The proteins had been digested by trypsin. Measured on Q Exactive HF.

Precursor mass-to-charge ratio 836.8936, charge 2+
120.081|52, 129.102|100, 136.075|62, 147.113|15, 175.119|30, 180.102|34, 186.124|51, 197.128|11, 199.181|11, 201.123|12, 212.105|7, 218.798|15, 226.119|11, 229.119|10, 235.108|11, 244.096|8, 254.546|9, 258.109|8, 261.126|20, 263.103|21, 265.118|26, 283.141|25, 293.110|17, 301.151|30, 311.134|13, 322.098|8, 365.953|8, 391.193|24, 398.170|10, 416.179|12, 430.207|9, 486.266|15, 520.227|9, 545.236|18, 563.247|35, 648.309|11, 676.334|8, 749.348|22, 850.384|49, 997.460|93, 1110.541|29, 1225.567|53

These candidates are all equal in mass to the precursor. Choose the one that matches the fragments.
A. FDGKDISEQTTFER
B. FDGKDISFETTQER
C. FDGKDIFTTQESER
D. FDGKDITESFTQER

Answer: C (FDGKDIFTTQESER).

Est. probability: 99%
Assigned peaks: 997.46 (y8) | 1225.57 (y10) | 120.08 (imm(F)) | 186.12 (internal GK) | 850.38 (y7) | 563.25 (b5) | 175.12 (y1) | 301.15 (internal DGK) | 1110.54 (y9) | 391.19 (y3) | 749.35 (y6) | 263.10 (b2) | 545.24 (b5-18) | 201.12 (internal DI-28) | 416.18 (internal DGKD) | 235.11 (a2) | 229.12 (internal DI) | 430.21 (b4-18) | 258.11 (internal QE) | 676.33 (b6)